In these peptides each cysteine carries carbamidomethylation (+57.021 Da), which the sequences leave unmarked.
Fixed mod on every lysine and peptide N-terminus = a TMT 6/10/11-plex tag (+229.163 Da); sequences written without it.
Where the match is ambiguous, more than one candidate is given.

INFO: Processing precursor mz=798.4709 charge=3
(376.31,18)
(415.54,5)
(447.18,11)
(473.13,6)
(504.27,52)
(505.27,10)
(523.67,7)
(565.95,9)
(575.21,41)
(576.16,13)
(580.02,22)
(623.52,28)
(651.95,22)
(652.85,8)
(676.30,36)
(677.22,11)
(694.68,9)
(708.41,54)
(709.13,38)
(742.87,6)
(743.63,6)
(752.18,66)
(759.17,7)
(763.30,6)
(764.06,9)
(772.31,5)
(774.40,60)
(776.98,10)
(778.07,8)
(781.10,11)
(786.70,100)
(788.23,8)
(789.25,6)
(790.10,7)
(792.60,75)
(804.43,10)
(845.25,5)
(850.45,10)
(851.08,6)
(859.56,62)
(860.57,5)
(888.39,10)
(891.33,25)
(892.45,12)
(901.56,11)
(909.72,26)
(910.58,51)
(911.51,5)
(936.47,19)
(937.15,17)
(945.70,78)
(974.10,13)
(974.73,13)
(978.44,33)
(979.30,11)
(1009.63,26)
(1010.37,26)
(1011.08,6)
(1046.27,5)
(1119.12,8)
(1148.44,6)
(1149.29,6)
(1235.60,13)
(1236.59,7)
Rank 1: KGNVSTISGLSSQTAGAK (confidence 0.99)
PTMs: only the fixed ones
Mass error: +0.6 ppm
Intensity explained: 61%
Bond coverage: 11 of 17
Protein: Neurobeachin (Nbea, Q9EPN1)
Precursor neutral mass: 2392.391 Da
Order taken from the database: K1-I7
Peak annotations: 376.31 y1, 447.18 y2, 504.27 y3, 505.27 y3 iso1, 565.95 y10-H2O^2+, 575.21 y4, 576.16 y4 iso1, 580.02 b7^2+, 623.52 b8^2+, 651.95 b9^2+, 676.30 y5, 677.22 y5 iso1, 708.41 b10^2+, 742.87 b11-H2O^2+, 752.18 b11^2+, 792.60 prec-H2O^3+, 804.43 y6, 850.45 b13-H2O^2+, 859.56 b13^2+, 891.33 y7, 892.45 y7 iso1, 936.47 b15-H2O^2+, 945.70 b15^2+, 974.10 b16^2+, 978.44 y8, 979.30 y8 iso1, 1009.63 b17^2+, 1148.44 y10, 1235.60 y11, 1236.59 y11 iso1

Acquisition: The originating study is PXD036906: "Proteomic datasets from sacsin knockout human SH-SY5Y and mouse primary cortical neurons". The specimen is from Mus musculus. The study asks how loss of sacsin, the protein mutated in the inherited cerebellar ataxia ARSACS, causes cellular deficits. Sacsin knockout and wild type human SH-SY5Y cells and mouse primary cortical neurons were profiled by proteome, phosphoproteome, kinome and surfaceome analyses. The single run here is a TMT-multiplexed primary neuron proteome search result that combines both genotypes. Digestion enzyme: trypsin. Which fragmentation method? CID. Expect fragment mass errors of up to 0.5 m/z.